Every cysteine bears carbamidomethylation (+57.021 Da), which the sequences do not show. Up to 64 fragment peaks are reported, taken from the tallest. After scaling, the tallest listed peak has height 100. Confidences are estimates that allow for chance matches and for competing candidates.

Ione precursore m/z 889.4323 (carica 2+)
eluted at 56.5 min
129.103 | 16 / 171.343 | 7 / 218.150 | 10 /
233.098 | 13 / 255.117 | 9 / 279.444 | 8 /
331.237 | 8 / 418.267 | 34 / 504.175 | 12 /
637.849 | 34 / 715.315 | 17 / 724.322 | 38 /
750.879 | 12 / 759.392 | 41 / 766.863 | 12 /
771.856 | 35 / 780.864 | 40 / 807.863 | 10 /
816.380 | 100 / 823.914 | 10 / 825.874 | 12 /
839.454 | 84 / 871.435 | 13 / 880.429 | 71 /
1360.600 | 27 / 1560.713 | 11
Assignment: MEQDEYALRSHSLAK
Confidence in the match: 0.99
Calculated monoisotopic mass: 1776.8465 Da
Precursor error: +2.0 ppm
Cleavages seen: 7 of 14
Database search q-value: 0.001
Source protein: Trifunctional enzyme subunit beta, mitochondrial (Hadhb, Q99JY0)
Species: Mus musculus
Observed mass: 1776.850 Da
Order taken from the database: Q3-D4, E5-H11
Peaks accounted for:
816.380: b14++
880.429: parent-H2O++
759.392: y13++
780.864: b13++
724.322: b12++
771.856: b13-H2O++
418.267: y4
637.849: y11++
1360.600: b11
715.315: b12-H2O++
129.103: y1-H2O
233.098: a2
750.879: y13-NH3++
504.175: b4
1560.713: b13
823.914: y14++
218.150: y2
807.863: b14-NH3++
331.237: y3

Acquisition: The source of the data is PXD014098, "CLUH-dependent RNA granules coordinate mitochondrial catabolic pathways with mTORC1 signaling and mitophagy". Organism(s): Mus musculus. Recorded for this sample: material: primary hepatocytes; genotype: liver-specific Cluh knockout. Proteolysis: trypsin. MS/MS on Q Exactive, fragmentation by HCD.